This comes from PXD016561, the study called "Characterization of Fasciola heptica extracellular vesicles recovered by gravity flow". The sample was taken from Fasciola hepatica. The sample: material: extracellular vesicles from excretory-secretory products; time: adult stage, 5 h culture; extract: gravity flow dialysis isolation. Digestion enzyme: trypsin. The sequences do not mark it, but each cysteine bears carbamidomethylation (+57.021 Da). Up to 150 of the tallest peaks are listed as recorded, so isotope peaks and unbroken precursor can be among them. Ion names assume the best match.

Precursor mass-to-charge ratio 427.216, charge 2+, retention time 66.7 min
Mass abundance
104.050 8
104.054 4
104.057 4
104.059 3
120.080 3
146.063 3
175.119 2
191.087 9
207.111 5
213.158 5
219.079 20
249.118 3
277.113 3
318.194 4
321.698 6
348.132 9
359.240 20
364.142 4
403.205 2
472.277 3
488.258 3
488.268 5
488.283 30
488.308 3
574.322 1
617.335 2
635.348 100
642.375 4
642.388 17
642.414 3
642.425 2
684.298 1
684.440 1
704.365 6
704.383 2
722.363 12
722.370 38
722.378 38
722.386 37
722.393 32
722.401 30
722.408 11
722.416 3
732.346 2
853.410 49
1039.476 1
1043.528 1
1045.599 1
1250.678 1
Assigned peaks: y5 (635.35), y6 (722.39), y4 (488.28), y3 (359.24), b2 (219.08), b3-H2O (348.13), a2 (191.09), y6-H2O (704.37), imm M (104.05), imm F (120.08), y1 (175.12), y5-H2O (617.34)
Candidates, best first:
- MSFELAR (confidence 99%)
Mods: none
Molecular formula: C37H60N10O11S
Calculated mass: 852.4164 Da
Intensity explained: 43%
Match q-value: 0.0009
Species: Fasciola hepatica